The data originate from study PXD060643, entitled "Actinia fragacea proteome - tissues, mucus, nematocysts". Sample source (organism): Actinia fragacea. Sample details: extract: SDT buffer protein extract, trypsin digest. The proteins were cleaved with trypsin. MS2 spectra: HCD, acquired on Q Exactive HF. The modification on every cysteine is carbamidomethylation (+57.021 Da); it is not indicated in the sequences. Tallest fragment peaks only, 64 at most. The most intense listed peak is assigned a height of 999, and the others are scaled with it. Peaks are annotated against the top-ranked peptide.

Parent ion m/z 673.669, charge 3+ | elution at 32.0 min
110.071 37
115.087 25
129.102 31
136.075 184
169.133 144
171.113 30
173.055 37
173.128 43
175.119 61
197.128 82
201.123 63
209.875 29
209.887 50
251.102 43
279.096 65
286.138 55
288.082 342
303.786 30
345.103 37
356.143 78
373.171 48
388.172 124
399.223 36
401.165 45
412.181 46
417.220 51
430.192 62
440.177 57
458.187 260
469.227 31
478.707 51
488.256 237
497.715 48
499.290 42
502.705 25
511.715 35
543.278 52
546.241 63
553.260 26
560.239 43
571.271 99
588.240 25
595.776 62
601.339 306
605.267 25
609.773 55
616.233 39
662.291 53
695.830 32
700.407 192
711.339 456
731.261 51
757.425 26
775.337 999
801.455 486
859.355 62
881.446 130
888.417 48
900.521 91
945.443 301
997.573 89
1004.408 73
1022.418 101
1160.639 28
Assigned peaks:
175.119 → y1 +R
417.220 → y3 +NQ
488.256 → y4 +A
601.339 → y5 +L
700.407 → y6 +V
801.455 → y7 +T
900.521 → y8 +V
997.573 → y9 +P
499.290 → y9^2+
1160.639 → y10 +Y
279.096 → b2 +YD
616.233 → b5 +EAH
731.261 → b6 +D
859.355 → b7 +K
1022.418 → b8 +Y
511.715 → b8^2+
560.239 → b9^2+ +P
609.773 → b10^2+ +V
1004.408 → b8-H2O
502.705 → b8-H2O^2+
251.102 → a2
588.240 → a5
110.071 → immonium H
136.075 → immonium Y
Top hit: YDEAHDKYPVTVLANQR
Assignment confidence: 0.99
Runners-up: n/a
Modifications: none | Formula: C89H135N25O29 | Monoisotopic mass: 2017.9858 Da | Matched intensity: 36% | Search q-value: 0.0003 | Protein: ZP domain-containing protein-like isoform X1 (LOC116301747, A0A6P8IIX6) | Position in protein: 466-482 | Residues whose order the peaks leave open: Y1-D2, E3-H5, N15-Q16